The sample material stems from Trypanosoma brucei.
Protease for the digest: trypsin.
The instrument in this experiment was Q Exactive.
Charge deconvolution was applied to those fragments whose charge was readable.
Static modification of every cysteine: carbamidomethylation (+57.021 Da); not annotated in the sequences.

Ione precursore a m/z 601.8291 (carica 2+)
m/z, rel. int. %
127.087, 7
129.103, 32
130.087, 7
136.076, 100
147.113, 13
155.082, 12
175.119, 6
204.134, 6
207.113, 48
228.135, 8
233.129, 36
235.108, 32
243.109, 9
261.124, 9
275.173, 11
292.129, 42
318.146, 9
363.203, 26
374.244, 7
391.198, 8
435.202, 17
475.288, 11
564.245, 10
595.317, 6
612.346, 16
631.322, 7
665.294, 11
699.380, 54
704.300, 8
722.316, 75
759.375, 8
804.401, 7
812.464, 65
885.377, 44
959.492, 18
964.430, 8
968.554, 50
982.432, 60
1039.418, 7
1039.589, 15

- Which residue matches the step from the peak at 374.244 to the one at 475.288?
  Between the peaks lies a gap of 101.044, matching threonine (T), for which the residue mass is 101.048.

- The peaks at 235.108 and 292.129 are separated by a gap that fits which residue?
  With a residue mass of 57.021, glycine (G) matches the gap of 57.021.

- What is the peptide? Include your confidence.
  #1 YAGVISHTVGAK: 0.99

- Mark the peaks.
  - y1, 147.113
- y3, 275.173
- y4, 374.244
- y5, 475.288
- y6, 612.346
- y7, 699.380
- y8, 812.464
- y10, 968.554
- y11, 1039.589
- b2, 235.108
- b3, 292.129
- b4, 391.198
- y1-H2O, 129.103
- y1-NH3, 130.087
- y6-NH3, 595.317
- a2, 207.113
- a4, 363.203
- int(AGV), 228.135
- Imm-Y, 136.076

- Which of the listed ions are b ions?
  b2, b3 and b4.